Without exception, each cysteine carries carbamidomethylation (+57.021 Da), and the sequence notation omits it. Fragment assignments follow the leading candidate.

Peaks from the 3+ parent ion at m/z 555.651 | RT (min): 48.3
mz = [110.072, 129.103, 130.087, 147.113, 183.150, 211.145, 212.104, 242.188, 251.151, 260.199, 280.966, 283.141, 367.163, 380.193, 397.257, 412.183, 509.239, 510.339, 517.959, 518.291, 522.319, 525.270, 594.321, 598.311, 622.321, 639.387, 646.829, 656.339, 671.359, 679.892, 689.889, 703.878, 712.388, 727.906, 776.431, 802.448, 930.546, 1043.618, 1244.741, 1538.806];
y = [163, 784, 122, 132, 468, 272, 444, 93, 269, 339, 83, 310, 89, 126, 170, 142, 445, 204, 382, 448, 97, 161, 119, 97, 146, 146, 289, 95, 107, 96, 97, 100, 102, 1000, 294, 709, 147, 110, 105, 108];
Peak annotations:
m/z 147.113: y1
m/z 260.199: y2
m/z 397.257: y3
m/z 510.339: y4
m/z 639.387: y5
m/z 802.448: y6
m/z 930.546: y7
m/z 1043.618: y8
m/z 522.319: y8^2+
m/z 727.906: y12^2+
m/z 776.431: y13^2+
m/z 517.959: y13^3+
m/z 211.145: b2
m/z 622.321: b6
m/z 129.103: y1-H2O
m/z 130.087: y1-NH3
m/z 242.188: y2-H2O
m/z 183.150: a2
m/z 212.104: internal PN
m/z 251.151: internal LH
m/z 283.141: internal PNA
m/z 380.193: internal ELH
m/z 412.183: internal PNAE
m/z 509.239: internal PPNAE
m/z 525.270: internal PNAEL
m/z 110.072: Imm-H
m/z 518.291: y13^3+ isotope
Call: IPPNAELKYELHLK 0.99
PTMs: none
Molecular formula: C78H125N19O21
Theoretical neutral mass: 1663.9297 Da
Matched intensity: 85%
Source protein: Peptidyl-prolyl cis-trans isomerase FKBP4 (FKBP4, Q02790)
Protein positions: 237-250
Species: Homo sapiens

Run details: The analysed material came from Homo sapiens. Method used for fragmentation: HCD.